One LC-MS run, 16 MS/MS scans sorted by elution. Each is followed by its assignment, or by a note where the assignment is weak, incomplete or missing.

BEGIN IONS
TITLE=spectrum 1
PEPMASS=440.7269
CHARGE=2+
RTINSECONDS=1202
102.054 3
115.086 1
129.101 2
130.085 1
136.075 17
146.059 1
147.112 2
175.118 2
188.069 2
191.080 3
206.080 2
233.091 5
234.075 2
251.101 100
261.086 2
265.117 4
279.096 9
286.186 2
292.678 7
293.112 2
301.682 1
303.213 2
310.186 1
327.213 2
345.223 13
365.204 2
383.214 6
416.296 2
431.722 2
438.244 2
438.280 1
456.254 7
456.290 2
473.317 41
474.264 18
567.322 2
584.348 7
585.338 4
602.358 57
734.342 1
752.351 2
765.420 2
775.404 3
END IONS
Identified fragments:
m/z 147.112: y1
m/z 303.213: y2
m/z 416.296: y3
m/z 473.317: y4
m/z 602.358: y5
m/z 301.682: y5 2+
m/z 765.420: y6
m/z 383.214: y6 2+
m/z 279.096: b2
m/z 734.342: b6
m/z 129.101: y1-H2O
m/z 130.085: y1-NH3
m/z 286.186: y2-NH3
m/z 456.290: y4-NH3
m/z 584.348: y5-H2O
m/z 585.338: y5-NH3
m/z 292.678: y5-H2O 2+
m/z 261.086: b2-H2O
m/z 251.101: a2
m/z 431.722: p-H2O 2+
m/z 265.117: internal YE-CO
m/z 293.112: internal YE
m/z 327.213: internal GLR
m/z 456.254: internal EGLR
m/z 102.054: immonium E
m/z 136.075: immonium Y
Best candidate: DYEGLRK
Chance of being right: 0.99
Alternatives: none
Precursor error: -6.6 ppm | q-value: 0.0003 | Residues whose order the peaks leave open: none

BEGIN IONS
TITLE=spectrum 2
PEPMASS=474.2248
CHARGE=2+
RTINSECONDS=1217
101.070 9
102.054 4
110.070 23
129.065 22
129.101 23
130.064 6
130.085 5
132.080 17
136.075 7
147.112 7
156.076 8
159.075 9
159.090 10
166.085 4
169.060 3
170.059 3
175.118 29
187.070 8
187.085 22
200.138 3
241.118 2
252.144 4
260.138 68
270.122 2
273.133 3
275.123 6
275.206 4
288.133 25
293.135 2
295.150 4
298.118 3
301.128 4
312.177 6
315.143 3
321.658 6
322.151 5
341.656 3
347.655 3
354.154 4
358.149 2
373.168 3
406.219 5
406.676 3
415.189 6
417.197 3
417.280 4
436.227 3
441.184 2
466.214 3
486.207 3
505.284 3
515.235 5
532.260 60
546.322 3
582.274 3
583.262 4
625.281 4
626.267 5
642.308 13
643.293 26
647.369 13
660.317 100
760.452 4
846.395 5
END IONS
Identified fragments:
m/z 175.118: y1
m/z 312.177: y2
m/z 532.260: y4
m/z 660.317: y5
m/z 846.395: y6
m/z 288.133: b2
m/z 295.150: y2-NH3
m/z 515.235: y4-NH3
m/z 643.293: y5-NH3
m/z 322.151: y5-NH3 2+
m/z 415.189: y6-NH3 2+
m/z 270.122: b2-H2O
m/z 260.138: a2
m/z 273.133: internal YH-CO
m/z 301.128: internal YH
m/z 315.143: internal WQ
m/z 358.149: internal GYH
m/z 486.207: internal QGYH
m/z 101.070: immonium Q
m/z 110.070: immonium H
m/z 136.075: immonium Y
m/z 159.090: immonium W
Best candidate: TWQGYHR
Chance of being right: 0.99
Alternatives: none
Precursor error: -6.2 ppm | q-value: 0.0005 | Residues whose order the peaks leave open: G4-Y5

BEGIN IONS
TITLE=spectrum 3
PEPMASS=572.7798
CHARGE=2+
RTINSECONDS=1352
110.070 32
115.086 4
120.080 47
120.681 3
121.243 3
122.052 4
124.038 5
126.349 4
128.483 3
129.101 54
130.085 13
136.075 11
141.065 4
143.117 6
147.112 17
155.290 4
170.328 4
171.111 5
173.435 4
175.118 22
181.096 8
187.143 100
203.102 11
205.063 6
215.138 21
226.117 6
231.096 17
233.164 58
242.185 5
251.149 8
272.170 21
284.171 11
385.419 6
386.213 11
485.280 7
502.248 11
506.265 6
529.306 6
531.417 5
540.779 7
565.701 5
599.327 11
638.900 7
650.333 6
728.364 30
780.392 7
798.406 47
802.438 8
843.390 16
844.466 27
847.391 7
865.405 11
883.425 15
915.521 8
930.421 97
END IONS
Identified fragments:
m/z 175.118: y1
m/z 272.170: y2
m/z 386.213: y3
m/z 485.280: y4
m/z 599.327: y5
m/z 728.364: y6
m/z 843.390: y7
m/z 930.421: y8
m/z 215.138: b2
m/z 187.143: a2
Best candidate: TLSDENVNPR
Chance of being right: 0.99
Alternatives: none
Precursor error: -6.1 ppm | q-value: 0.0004 | Residues whose order the peaks leave open: T1-L2

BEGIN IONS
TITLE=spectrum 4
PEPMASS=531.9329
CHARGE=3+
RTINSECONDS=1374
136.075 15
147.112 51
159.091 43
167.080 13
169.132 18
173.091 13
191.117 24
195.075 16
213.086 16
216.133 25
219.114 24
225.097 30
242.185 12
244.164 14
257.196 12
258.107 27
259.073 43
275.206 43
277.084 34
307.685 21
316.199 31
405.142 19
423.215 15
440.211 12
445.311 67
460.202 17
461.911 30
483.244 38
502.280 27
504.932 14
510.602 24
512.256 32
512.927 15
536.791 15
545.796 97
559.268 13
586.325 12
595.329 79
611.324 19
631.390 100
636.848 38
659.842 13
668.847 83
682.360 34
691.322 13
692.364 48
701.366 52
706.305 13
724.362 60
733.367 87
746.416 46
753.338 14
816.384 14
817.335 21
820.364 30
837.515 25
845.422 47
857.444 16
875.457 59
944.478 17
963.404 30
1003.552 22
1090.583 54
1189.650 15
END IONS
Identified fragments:
m/z 147.112: y1
m/z 275.206: y2
m/z 445.311: y4
m/z 631.390: y5
m/z 316.199: y5 2+
m/z 746.416: y6
m/z 875.457: y7
m/z 1003.552: y8
m/z 502.280: y8 2+
m/z 1090.583: y9
m/z 545.796: y9 2+
m/z 1189.650: y10
m/z 595.329: y10 2+
m/z 668.847: y11 2+
m/z 733.367: y12 2+
m/z 512.927: y13 3+
m/z 258.107: b3
m/z 405.142: b4
m/z 963.404: b9
m/z 257.196: y2-H2O
m/z 307.685: y5-NH3 2+
m/z 857.444: y7-H2O
m/z 536.791: y9-H2O 2+
m/z 586.325: y10-H2O 2+
m/z 636.848: y11-CH4SO 2+
m/z 659.842: y11-H2O 2+
m/z 701.366: y12-CH4SO 2+
m/z 724.362: y12-H2O 2+
m/z 440.211: b5-CH4SO
m/z 510.602: p-CH4SO 3+
m/z 216.133: internal SK
m/z 242.185: internal LK
m/z 259.073: internal EM[Oxidation]-H2O
m/z 277.084: internal EM[Oxidation]
m/z 460.202: internal SKED
m/z 159.091: immonium W
Best candidate: GAEM[Oxidation]VSKEDWGLKK
Chance of being right: 0.99
Alternatives: none
Precursor error: -6.2 ppm | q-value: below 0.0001 | Residues whose order the peaks leave open: G11-L12

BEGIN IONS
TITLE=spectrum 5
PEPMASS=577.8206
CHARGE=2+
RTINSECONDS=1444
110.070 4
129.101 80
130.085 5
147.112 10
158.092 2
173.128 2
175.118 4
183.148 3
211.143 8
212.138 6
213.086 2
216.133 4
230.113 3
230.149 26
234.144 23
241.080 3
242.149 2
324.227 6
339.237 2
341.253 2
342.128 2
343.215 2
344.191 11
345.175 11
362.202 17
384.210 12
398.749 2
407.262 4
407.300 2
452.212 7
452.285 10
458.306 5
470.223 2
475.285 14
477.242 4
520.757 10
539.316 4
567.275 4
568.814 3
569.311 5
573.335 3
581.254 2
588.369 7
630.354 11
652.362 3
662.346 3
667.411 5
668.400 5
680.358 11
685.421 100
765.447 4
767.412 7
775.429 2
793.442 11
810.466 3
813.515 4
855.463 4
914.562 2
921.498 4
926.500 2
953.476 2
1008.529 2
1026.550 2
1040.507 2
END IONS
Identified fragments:
m/z 147.112: y1
m/z 475.285: y4
m/z 588.369: y5
m/z 685.421: y6
m/z 343.215: y6 2+
m/z 470.223: b4
m/z 567.275: b5
m/z 680.358: b6
m/z 1008.529: b9
m/z 129.101: y1-H2O
m/z 130.085: y1-NH3
m/z 667.411: y6-H2O
m/z 668.400: y6-NH3
m/z 452.212: b4-H2O
m/z 662.346: b6-H2O
m/z 652.362: a6
m/z 568.814: p-H2O 2+
m/z 569.311: p-NH3 2+
m/z 339.237: internal PLK
m/z 539.316: internal PLKAE
Best candidate: EPKDPLKAEK
Chance of being right: 0.75
Alternatives: anything else (0.25)

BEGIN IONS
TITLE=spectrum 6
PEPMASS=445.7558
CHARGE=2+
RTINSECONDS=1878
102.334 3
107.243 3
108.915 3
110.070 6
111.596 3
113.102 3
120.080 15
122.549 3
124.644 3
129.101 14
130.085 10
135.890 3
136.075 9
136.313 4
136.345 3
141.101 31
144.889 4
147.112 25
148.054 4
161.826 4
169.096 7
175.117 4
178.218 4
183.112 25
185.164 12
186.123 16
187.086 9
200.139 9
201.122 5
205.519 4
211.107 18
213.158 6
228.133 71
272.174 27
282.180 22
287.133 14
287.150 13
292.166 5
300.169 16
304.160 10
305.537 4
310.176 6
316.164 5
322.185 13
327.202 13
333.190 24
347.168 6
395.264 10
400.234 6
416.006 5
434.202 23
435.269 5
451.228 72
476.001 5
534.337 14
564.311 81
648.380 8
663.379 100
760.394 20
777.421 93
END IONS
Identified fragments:
m/z 304.160: y2
m/z 451.228: y3
m/z 564.311: y4
m/z 663.379: y5
m/z 777.421: y6
m/z 228.133: b2
m/z 327.202: b3
m/z 287.133: y2-NH3
m/z 434.202: y3-NH3
m/z 760.394: y6-NH3
m/z 211.107: b2-NH3
m/z 310.176: b3-NH3
m/z 200.139: a2
m/z 185.164: internal VI-CO
m/z 213.158: internal VI
m/z 120.080: immonium F
Best candidate: INVIFRE
Chance of being right: 0.98
Alternatives: none
Precursor error: -5.7 ppm | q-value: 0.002 | Residues whose order the peaks leave open: R6-E7

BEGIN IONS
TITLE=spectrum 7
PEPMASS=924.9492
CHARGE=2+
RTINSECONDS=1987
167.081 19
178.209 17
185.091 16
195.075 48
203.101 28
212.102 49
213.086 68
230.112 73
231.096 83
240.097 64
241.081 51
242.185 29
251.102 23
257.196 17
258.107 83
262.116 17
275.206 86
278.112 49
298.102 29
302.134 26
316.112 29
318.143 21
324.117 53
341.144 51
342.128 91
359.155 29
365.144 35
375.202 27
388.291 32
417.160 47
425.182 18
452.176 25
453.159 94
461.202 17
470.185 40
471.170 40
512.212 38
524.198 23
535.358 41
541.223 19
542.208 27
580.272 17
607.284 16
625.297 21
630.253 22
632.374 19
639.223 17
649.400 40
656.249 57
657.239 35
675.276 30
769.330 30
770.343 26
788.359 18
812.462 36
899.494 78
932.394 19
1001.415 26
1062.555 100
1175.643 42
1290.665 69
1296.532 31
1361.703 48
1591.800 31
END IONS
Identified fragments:
m/z 275.206: y2
m/z 388.291: y3
m/z 535.358: y4
m/z 649.400: y5
m/z 812.462: y6
m/z 899.494: y7
m/z 1062.555: y8
m/z 1175.643: y9
m/z 1290.665: y10
m/z 1361.703: y11
m/z 1591.800: y13
m/z 258.107: b2
m/z 359.155: b3
m/z 257.196: y2-H2O
m/z 632.374: y5-NH3
m/z 240.097: b2-H2O
m/z 241.081: b2-NH3
m/z 341.144: b3-H2O
m/z 342.128: b3-NH3
m/z 470.185: b4-H2O
m/z 471.170: b4-NH3
m/z 541.223: b5-H2O
m/z 542.208: b5-NH3
m/z 656.249: b6-H2O
m/z 657.239: b6-NH3
m/z 769.330: b7-H2O
m/z 932.394: b8-H2O
m/z 1296.532: b11-H2O
m/z 230.112: a2
m/z 203.101: internal ET-CO
m/z 213.086: internal ET-H2O
m/z 231.096: internal ET
m/z 242.185: internal LK
m/z 251.102: internal YS
m/z 262.116: internal NF
m/z 278.112: internal YN
m/z 298.102: internal EAD-H2O
m/z 302.134: internal TEA
m/z 316.112: internal EAD
m/z 365.144: internal SYN
m/z 375.202: internal NFL
m/z 417.160: internal TEAD
m/z 425.182: internal YNF
m/z 512.212: internal SYNF
Best candidate: QETEADLYSYNFLKK
Chance of being right: 0.99
Alternatives: none
Precursor error: -5.6 ppm | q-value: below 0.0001 | Residues whose order the peaks leave open: Q1-E2

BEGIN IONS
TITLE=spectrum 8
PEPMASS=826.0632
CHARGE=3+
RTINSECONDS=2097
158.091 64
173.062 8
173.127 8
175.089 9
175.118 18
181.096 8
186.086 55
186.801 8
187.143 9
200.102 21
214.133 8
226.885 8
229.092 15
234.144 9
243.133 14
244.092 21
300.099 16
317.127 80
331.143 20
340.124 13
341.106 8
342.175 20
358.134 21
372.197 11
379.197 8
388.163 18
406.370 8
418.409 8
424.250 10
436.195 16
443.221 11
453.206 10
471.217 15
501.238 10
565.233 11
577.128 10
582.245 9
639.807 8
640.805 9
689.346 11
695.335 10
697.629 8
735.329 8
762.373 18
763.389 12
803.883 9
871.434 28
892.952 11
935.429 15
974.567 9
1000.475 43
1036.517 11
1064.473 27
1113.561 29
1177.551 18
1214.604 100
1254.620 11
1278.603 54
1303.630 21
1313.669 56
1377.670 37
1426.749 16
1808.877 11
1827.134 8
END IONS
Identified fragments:
m/z 175.118: y1
m/z 436.195: y3
m/z 565.233: y4
m/z 935.429: y7
m/z 1064.473: y8
m/z 1177.551: y9
m/z 1278.603: y10
m/z 639.807: y10 2+
m/z 1377.670: y11
m/z 689.346: y11 2+
m/z 186.086: b2
m/z 317.127: b3
m/z 388.163: b4
m/z 372.197: y3-CH4SO
m/z 501.238: y4-CH4SO
m/z 871.434: y7-CH4SO
m/z 1000.475: y8-CH4SO
m/z 1113.561: y9-CH4SO
m/z 1214.604: y10-CH4SO
m/z 1313.669: y11-CH4SO
m/z 1426.749: y12-CH4SO
m/z 300.099: b3-NH3
m/z 158.091: a2
m/z 331.143: internal MAQ
m/z 340.124: internal ENN-H2O
m/z 342.175: internal NNL
m/z 358.134: internal ENN
m/z 471.217: internal IENN
Best candidate: NAMAQIENNLVTIENQKENM[Oxidation]R
Chance of being right: 0.99
Alternatives: none
Precursor error: -6.8 ppm | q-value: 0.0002 | Residues whose order the peaks leave open: N1-A2, Q5-L10, N15-K17, N19-M20

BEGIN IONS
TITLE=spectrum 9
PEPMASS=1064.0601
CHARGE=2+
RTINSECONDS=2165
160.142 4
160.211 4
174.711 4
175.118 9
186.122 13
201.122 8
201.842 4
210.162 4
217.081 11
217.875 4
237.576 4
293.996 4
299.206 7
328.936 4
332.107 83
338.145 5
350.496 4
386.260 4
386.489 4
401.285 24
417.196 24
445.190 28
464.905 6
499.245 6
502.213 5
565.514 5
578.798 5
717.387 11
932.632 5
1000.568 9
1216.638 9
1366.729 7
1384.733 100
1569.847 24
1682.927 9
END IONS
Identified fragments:
m/z 175.118: y1
m/z 401.285: y3
m/z 717.387: y6
m/z 1000.568: y9
m/z 1216.638: y11
m/z 1384.733: y13
m/z 1569.847: y15
m/z 1682.927: y16
m/z 217.081: b2
m/z 332.107: b3
m/z 445.190: b4
m/z 1366.729: y13-H2O
m/z 417.196: a4
m/z 186.122: internal GK
m/z 299.206: internal IGK
Best candidate: SEDIIGKPASELAVSNDLIR
Chance of being right: 0.99
Alternatives: none
Precursor error: -7.6 ppm | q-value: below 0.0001 | Residues whose order the peaks leave open: S1-E2, G6-K7, P8-A9, S10-E11, L12-V14, S15-D17

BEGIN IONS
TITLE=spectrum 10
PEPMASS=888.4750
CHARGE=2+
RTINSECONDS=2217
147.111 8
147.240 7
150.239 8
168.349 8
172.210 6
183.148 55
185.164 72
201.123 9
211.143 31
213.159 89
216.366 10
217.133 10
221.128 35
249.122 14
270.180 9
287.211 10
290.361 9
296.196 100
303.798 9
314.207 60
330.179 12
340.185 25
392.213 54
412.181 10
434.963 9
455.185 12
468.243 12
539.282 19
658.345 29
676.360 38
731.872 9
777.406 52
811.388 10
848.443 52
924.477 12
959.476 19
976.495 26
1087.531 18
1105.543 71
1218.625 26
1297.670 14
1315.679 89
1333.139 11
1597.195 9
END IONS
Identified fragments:
m/z 147.111: y1
m/z 392.213: y4
m/z 676.360: y7
m/z 777.406: y8
m/z 848.443: y9
m/z 976.495: y10
m/z 1105.543: y11
m/z 1218.625: y12
m/z 1315.679: y13
m/z 658.345: y13 2+
m/z 731.872: y14 2+
m/z 213.159: b2
m/z 314.207: b3
m/z 959.476: y10-NH3
m/z 1087.531: y11-H2O
m/z 1297.670: y13-H2O
m/z 296.196: b3-H2O
m/z 185.164: a2
m/z 183.148: internal PI-CO
m/z 201.123: internal VT
m/z 211.143: internal PI
m/z 221.128: internal TF-CO
m/z 249.122: internal TF
m/z 340.185: internal PIE
m/z 468.243: internal PIEQ
m/z 539.282: internal PIEQA
Best candidate: LVTFPIEQATGNISGTK
Chance of being right: 0.99
Alternatives: none
Precursor error: -6.2 ppm | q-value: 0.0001 | Residues whose order the peaks leave open: L1-V2, G11-I13, S14-T16

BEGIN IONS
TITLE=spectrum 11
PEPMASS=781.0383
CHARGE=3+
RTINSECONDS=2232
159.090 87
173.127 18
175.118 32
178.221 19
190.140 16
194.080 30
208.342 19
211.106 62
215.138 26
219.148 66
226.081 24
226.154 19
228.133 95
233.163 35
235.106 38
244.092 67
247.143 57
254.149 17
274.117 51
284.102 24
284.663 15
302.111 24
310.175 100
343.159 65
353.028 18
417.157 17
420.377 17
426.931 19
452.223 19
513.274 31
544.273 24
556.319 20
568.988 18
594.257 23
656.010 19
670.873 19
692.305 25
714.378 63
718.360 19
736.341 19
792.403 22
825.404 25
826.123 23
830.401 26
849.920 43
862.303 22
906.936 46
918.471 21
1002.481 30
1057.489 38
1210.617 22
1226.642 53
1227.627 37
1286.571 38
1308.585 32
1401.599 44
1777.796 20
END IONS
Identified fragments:
m/z 310.175: y2
m/z 544.273: y4
m/z 714.378: y6
m/z 1226.642: y11
m/z 792.403: y14 2+
m/z 849.920: y15 2+
m/z 906.936: y16 2+
m/z 1057.489: y18 2+
m/z 228.133: b2
m/z 343.159: b3
m/z 211.106: b2-NH3
m/z 159.090: immonium W
Best candidate: VQDWNDDEIGAIRDAVSFYK
Chance of being right: 0.90
Alternatives: none
Precursor error: -3.9 ppm | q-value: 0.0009 | Residues whose order the peaks leave open: V1-Q2, D7-I9, G10-D14, A15-V16, S17-F18, Y19-K20

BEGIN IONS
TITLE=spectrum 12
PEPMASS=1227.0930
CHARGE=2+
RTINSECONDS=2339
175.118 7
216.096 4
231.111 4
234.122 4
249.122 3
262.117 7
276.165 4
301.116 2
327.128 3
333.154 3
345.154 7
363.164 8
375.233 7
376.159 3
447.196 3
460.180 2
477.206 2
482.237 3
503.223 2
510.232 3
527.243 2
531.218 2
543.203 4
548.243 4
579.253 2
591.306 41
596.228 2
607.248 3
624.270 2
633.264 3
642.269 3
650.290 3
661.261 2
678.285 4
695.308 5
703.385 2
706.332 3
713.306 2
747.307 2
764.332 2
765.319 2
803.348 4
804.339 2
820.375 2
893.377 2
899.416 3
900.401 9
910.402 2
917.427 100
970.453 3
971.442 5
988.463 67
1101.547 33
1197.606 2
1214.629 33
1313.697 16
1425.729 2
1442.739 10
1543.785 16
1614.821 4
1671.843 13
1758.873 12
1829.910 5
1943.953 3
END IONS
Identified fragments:
m/z 175.118: y1
m/z 276.165: y2
m/z 375.233: y3
m/z 591.306: y5
m/z 706.332: y6
m/z 820.375: y7
m/z 917.427: y8
m/z 988.463: y9
m/z 1101.547: y10
m/z 1214.629: y11
m/z 1313.697: y12
m/z 1442.739: y13
m/z 1543.785: y14
m/z 1614.821: y15
m/z 1671.843: y16
m/z 1758.873: y17
m/z 1829.910: y18
m/z 1943.953: y19
m/z 249.122: b2
m/z 363.164: b3
m/z 510.232: b4
m/z 624.270: b5
m/z 695.308: b6
m/z 910.402: b9
m/z 803.348: y7-NH3
m/z 899.416: y8-H2O
m/z 900.401: y8-NH3
m/z 970.453: y9-H2O
m/z 971.442: y9-NH3
m/z 1197.606: y11-NH3
m/z 231.111: b2-H2O
m/z 345.154: b3-H2O
m/z 607.248: b5-NH3
m/z 678.285: b6-NH3
m/z 764.332: b7-H2O
m/z 765.319: b7-NH3
m/z 893.377: b9-NH3
m/z 482.237: a4
m/z 216.096: internal TN
m/z 234.122: internal NF-CO
m/z 262.117: internal NF
m/z 327.128: internal PND
m/z 333.154: internal FNA
m/z 376.159: internal NFN
m/z 447.196: internal NFNA
m/z 477.206: internal TNFN
m/z 543.203: internal PNDSE
m/z 642.269: internal PNDSEV
Best candidate: FTNFNASGATEVLLAPNDSEVTR
Chance of being right: 0.99
Alternatives: none
Precursor error: -6.4 ppm | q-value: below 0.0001 | Residues whose order the peaks leave open: F1-T2, S19-E20

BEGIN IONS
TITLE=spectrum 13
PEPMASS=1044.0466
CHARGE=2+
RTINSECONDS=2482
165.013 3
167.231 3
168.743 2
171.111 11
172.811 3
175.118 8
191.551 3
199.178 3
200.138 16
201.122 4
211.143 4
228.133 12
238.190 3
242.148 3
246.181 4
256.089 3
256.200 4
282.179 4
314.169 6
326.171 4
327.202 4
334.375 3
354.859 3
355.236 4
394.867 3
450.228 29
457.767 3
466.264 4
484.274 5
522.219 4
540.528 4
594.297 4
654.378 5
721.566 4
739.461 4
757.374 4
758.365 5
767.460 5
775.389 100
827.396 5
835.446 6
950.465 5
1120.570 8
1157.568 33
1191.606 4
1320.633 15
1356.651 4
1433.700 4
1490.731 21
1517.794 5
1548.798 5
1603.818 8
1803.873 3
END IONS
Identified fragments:
m/z 594.297: y4
m/z 835.446: y6
m/z 950.465: y7
m/z 1120.570: y9
m/z 1191.606: y10
m/z 1517.794: y14
m/z 228.133: b2
m/z 327.202: b3
m/z 200.138: a2
Best candidate: NIVDQGGLVAGIDIQHYFK
Chance of being right: 0.90
Alternatives: none
Precursor error: -2.9 ppm | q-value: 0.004 | Residues whose order the peaks leave open: N1-I2, D4-Q5, G6-V9, G11-I12, I14-Q15, H16-K19

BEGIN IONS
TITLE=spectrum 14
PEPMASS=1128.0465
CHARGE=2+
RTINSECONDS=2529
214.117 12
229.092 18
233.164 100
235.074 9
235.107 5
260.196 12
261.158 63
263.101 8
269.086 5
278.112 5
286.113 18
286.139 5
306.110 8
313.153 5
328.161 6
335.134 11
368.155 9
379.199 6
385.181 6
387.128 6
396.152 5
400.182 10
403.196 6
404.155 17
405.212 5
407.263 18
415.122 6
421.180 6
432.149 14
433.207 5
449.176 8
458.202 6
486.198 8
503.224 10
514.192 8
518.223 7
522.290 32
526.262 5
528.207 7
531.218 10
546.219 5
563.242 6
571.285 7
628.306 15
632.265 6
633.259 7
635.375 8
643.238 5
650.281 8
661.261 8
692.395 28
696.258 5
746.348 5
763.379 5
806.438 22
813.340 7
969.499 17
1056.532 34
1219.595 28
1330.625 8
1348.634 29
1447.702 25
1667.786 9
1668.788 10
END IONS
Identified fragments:
m/z 260.196: y2
m/z 407.263: y3
m/z 522.290: y4
m/z 635.375: y5
m/z 692.395: y6
m/z 806.438: y7
m/z 969.499: y8
m/z 1056.532: y9
m/z 1219.595: y10
m/z 1348.634: y11
m/z 1447.702: y12
m/z 1667.786: y14
m/z 261.158: b2
m/z 1330.625: y11-H2O
m/z 571.285: b5-NH3
m/z 628.306: b6-NH3
m/z 233.164: a2
m/z 214.117: internal VN
m/z 229.092: internal NN
m/z 235.107: internal DF-CO
m/z 263.101: internal DF
m/z 278.112: internal YN
m/z 286.113: internal NNG
m/z 286.139: internal GID
m/z 328.161: internal VNN
m/z 335.134: internal NGY
m/z 385.181: internal VNNG
m/z 400.182: internal NGID
m/z 433.207: internal GIDF
m/z 449.176: internal NNGY
m/z 528.207: internal YSYN
m/z 1668.788: y14 isotope
Best candidate: FIVNNGYVEYSYNGIDFIK
Chance of being right: 0.99
Alternatives: none
Precursor error: -7.2 ppm | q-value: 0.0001 | Residues whose order the peaks leave open: F1-I2, V3-N5, G6-Y7, I18-K19

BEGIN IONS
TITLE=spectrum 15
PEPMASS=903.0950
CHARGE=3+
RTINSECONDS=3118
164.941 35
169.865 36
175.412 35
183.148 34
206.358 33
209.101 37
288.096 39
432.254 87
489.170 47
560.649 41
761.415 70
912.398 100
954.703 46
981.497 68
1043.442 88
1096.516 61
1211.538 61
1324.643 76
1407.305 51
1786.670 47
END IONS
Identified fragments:
m/z 432.254: y4
m/z 761.415: y7
m/z 981.497: y9
m/z 1096.516: y10
m/z 1211.538: y11
m/z 1324.643: y12
m/z 209.101: b2
m/z 912.398: b8
m/z 1043.442: b9
Best candidate: AHPDVFNMMLQVLDDGYLTDSLGR
Chance of being right: 0.90
Alternatives: none
Precursor error: -5.5 ppm | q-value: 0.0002 | Residues whose order the peaks leave open: A1-H2, P3-M8, L10-V12, G16-Y17, L18-D20, S21-R24

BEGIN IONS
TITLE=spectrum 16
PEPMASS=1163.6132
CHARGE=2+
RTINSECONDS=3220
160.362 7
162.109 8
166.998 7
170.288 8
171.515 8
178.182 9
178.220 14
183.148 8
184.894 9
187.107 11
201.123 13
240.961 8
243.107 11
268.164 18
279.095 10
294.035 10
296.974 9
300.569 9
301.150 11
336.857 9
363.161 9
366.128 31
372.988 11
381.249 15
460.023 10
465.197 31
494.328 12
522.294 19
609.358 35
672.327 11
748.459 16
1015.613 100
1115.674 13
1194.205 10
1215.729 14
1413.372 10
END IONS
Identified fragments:
m/z 522.294: y4
m/z 748.459: y6
m/z 1015.613: y9
m/z 1215.729: y11
m/z 187.107: b2
m/z 465.197: b4
m/z 243.107: internal GNA
m/z 268.164: internal PGI
m/z 366.128: internal SYD
m/z 381.249: internal PGIL
m/z 609.358: internal PGILLD
Best candidate: VSYDIGNAYQTVPGILLDFLK
Chance of being right: 0.90
Alternatives: none
Precursor error: -5.9 ppm | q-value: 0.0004 | Residues whose order the peaks leave open: V1-S2, Y3-D4, I5-Q10, T11-V12, P13-I15, D18-K21

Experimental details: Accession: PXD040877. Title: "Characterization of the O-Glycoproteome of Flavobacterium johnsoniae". Sample source (organism): Flavobacterium johnsoniae UW101. Conditions of this sample: strain: UW101; material: soluble fraction; extract: SDS-PAGE gel bands, trypsin digest. The enzyme used for digestion was trypsin. The mass spectrometer was Orbitrap Fusion Lumos.